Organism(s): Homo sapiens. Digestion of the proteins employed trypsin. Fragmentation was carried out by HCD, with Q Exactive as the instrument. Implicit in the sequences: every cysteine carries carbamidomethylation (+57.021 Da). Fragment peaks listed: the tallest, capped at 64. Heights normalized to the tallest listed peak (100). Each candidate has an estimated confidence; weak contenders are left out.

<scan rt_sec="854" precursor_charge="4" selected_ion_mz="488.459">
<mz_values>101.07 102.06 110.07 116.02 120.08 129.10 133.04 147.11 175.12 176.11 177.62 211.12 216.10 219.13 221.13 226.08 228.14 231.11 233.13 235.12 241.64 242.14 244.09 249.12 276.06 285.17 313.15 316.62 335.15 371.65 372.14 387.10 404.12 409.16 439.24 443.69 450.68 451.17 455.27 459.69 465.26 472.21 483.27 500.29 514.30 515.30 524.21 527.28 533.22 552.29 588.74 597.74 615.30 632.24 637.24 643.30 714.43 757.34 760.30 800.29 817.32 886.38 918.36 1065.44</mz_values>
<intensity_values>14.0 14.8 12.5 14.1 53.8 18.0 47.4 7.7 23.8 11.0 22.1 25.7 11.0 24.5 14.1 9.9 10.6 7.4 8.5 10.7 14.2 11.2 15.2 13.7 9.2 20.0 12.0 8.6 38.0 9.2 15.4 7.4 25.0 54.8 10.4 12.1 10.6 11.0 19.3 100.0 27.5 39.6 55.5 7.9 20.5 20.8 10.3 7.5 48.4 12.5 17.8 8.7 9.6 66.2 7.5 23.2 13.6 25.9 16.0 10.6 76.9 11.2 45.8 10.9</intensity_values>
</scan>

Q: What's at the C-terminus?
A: R, that is, arginine.

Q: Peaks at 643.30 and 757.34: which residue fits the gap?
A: They sit 114.04 apart, and that matches asparagine (N) (residue mass 114.04).

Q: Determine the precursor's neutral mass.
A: With 1.00728 as the proton mass, (m/z − 1.00728) × 4 = 1949.807 Da.

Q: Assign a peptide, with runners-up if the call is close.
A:
  ARGPTCNEFTGQCHCR [99%]

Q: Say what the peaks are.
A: y1 = 175.12, y2 = 335.15, y3 = 472.21, y4 = 632.24, y4(2+) = 316.62, y5 = 760.30, y6 = 817.32, y6(2+) = 409.16, y7 = 918.36, y7(2+) = 459.69, y8 = 1065.44, y8(2+) = 533.22, y9(2+) = 597.74, b3 = 285.17, b5 = 483.27, b5(2+) = 242.14, b6 = 643.30, b7 = 757.34, b8 = 886.38, b8(2+) = 443.69, y5-NH3(2+) = 372.14, y6-NH3 = 800.29, y7-H2O(2+) = 450.68, y7-NH3(2+) = 451.17, y8-H2O(2+) = 524.21, y9-H2O(2+) = 588.74, b2-NH3 = 211.12, b5-H2O = 465.26, b5-H2O(2+) = 233.13, b6-H2O(2+) = 313.15, a5 = 455.27, a6 = 615.30, int. NE-CO = 216.10, int. FT-CO = 221.13, int. NE-H2O = 226.08, int. FT-H2O = 231.11, int. NE = 244.09, int. FT = 249.12, int. CNE = 404.12, Q immonium = 101.07, E immonium = 102.06, H immonium = 110.07, F immonium = 120.08, C(cam) immonium = 133.04